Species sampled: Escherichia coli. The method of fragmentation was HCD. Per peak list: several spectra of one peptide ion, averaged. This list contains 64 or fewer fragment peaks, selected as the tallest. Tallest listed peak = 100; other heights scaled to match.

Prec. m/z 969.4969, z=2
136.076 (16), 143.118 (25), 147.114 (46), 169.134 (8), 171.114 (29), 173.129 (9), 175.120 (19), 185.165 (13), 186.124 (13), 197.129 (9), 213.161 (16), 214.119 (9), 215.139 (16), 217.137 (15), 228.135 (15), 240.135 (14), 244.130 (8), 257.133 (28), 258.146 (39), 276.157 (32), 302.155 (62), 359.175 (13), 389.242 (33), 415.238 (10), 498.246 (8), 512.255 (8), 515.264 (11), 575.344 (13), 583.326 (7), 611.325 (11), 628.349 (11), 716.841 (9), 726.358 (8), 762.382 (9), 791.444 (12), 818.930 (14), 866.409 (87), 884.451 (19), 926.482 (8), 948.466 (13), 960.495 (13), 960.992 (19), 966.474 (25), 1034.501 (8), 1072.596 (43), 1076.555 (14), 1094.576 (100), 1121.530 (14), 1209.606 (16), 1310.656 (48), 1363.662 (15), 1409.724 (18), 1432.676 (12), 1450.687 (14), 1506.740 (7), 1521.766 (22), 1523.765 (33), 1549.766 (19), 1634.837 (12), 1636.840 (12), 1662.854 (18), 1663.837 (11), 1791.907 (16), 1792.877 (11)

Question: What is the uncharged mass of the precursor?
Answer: 1936.979 Da, calculated as (m/z − 1.00728) × 2.

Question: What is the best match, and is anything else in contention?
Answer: GLMLNVTDPASIESVLEK plus a sodium ion in place of a proton (+21.982 Da), site not determined
Posterior probability: 99%

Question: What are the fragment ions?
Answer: 143.118: a2, 147.114: y1, 171.114: b2, 185.165: int. VL-CO, 186.124: int. NV-CO, 213.161: int. VL, 214.119: int. NV, 228.135: int. LN, 258.146: y2-H2O, 276.157: y2, 302.155: b3, 359.175: int. MLN, 389.242: y3, 415.238: b4, 512.255: b5-NH3, 575.344: y5, 611.325: b6-NH3, 628.349: b6, 762.382: y14^2, 818.930: y15^2, 866.409: b8, 884.451: y16^2, 960.495: precursor-H2O^2, 960.992: precursor-NH3^2, 1034.501: b10, 1072.596: y10, 1121.530: b11, 1209.606: y11, 1310.656: y12, 1363.662: b13, 1409.724: y13, 1432.676: b14-H2O, 1450.687: b14, 1506.740: y14-NH3, 1521.766: a15, 1523.765: y14, 1549.766: b15, 1634.837: a16, 1636.840: y15, 1662.854: b16, 1663.837: b16 isotope, 1791.907: b17

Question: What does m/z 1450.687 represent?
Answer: The signal at m/z 1450.687 corresponds to b14, namely the first 14 residues (GLMLNVTDPASIES), charge 1+.